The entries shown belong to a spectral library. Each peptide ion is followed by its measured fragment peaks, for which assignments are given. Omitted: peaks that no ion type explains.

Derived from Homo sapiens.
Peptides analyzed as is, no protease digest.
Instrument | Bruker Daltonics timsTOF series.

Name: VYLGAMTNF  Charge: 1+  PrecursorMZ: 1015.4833
736.360   100% (b7); 504.276   72% (b5); 635.314   41% (b6); 361.145   36% (int(GAMT)); 512.211   34% (y4)
718.353   30% (b7-H2O); 405.208   24% (int(YLGA)); 622.257   23% (y6-H2O); 640.268   21% (y6); 334.172   17% (int(YLG))
235.142   14% (a2); 381.175   14% (y3)
Confidence: 0.99

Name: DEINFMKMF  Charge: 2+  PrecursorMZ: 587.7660
817.367   100% (y6); 930.451   45% (y7); 703.324   39% (y5); 619.267   37% (b5); 750.312   32% (b6)
425.216   28% (y3); 556.257   23% (y4); 1009.448   18% (b8); 800.357   13% (y6-NH3); 245.074   12% (b2)
521.248   12% (y8-H2O++); 375.197   11% (int(INF)); 602.240   8% (b5-NH3); 472.200   7% (b4); 217.081   7% (a2)
538.252   7% (y4-H2O); 506.242   6% (int(INFM)); 407.207   6% (y3-H2O); 358.149   6% (b3); 393.156   6% (int(NFM))
991.417   5% (b8-H2O); 591.264   5% (a5); 733.277   5% (b6-NH3); 391.180   5% (int(MKM)); 878.394   5% (b7)
530.255   4% (y8++); 297.117   4% (y2); 455.167   4% (b4-NH3); 457.219   3% (y7-NH3++); 601.254   2% (b5-H2O)
260.137   2% (int(MK)); 340.142   2% (b3-H2O); 722.320   2% (a6)
Confidence: 0.99

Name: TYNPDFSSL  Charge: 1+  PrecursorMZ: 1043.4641
665.310   100% (y6); 738.301   22% (b6); 779.346   18% (y7); 379.158   12% (b3); 1025.462   12% (p-H2O)
647.296   11% (y6-H2O); 762.318   11% (y7-NH3); 360.154   10% (int(PDF)); 825.334   10% (b7); 721.280   9% (b6-NH3)
807.330   9% (b7-H2O); 894.355   8% (b8-H2O); 447.182   8% (int(PDFS)); 265.111   7% (b2); 591.239   7% (b5)
574.207   6% (b5-NH3); 720.287   6% (b6-H2O); 534.214   4% (int(PDFSS)); 797.344   4% (a7); 912.376   4% (b8)
780.360   3% (y7 M+1); 474.200   3% (int(NPDF)); 327.125   2% (int(NPD))
Confidence: 0.99

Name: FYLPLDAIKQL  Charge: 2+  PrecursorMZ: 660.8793
897.535   100% (y8); 1010.616   25% (y9); 283.139   21% (a2); 311.133   20% (b2); 687.399   15% (y6)
638.381   15% (int(PLDAIK)); 880.512   14% (y8-NH3); 510.289   13% (int(PLDAI)); 397.202   12% (int(PLDA)); 388.249   10% (y3)
800.482   9% (y7); 424.217   6% (b3); 820.420   5% (b7); 879.524   5% (y8-H2O); 326.165   3% (int(PLD))
933.504   3% (b8); 1173.683   3% (y10); 572.372   3% (y5); 670.376   3% (y6-NH3); 501.335   2% (y4)
669.393   2% (y6-H2O); 370.236   1% (y3-H2O); 1189.659   1% (b10); 792.432   1% (a7)
Confidence: 0.99